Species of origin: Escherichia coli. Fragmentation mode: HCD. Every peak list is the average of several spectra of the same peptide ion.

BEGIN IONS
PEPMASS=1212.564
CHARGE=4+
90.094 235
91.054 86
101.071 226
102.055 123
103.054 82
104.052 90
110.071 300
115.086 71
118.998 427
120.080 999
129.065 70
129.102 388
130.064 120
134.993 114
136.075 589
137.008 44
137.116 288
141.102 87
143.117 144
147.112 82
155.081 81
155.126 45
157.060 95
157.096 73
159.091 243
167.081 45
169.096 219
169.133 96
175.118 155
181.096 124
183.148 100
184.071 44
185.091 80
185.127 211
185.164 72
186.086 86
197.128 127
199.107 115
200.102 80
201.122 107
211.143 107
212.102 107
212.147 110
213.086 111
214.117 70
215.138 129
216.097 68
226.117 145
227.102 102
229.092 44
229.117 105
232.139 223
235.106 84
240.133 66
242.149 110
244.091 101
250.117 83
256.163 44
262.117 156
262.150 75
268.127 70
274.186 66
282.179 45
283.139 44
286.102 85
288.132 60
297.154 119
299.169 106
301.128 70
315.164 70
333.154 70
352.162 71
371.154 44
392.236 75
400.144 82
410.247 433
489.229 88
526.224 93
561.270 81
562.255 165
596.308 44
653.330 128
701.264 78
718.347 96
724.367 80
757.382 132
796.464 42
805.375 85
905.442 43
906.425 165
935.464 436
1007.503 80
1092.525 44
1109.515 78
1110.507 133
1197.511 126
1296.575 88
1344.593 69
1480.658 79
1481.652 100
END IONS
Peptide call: GNGFATYRNTDFFGLVDGLNFAVQYQGKN(deam)GNPSGEGFTSGVTNN(deam)GR
Est. probability: 0.55
Close rivals: GNGFATYRNTDFFGLVDGLNFAVQYQGKNGN(deam)PSGEGFTSGVTNN(deam)GR (confidence 0.15); GNGFATYRNTDFFGLVDGLN(deam)FAVQYQGKNGNPSGEGFTSGVTNN(deam)GR (confidence 0.15)
Source protein: Outer membrane porin C (ompC, P06996) | Species: Escherichia coli
What each peak is, taking the likeliest candidate:
mz,ion
101.071,imm. Q
102.055,imm. E
120.080,imm. F
136.075,imm. Y
175.118,y1
229.092,b3
232.139,y2
244.091,internal GEG
297.154,internal VTN-H2O
299.169,internal AVQ
315.164,internal VTN
333.154,internal NFA
352.162,internal FFG
371.154,internal PSGE
562.255,y5
718.347,y7
805.375,y8
906.425,y9
1110.507,y11
1197.511,b11
1296.575,y13
1344.593,b12
1480.658,y15
1481.652,y15 iso1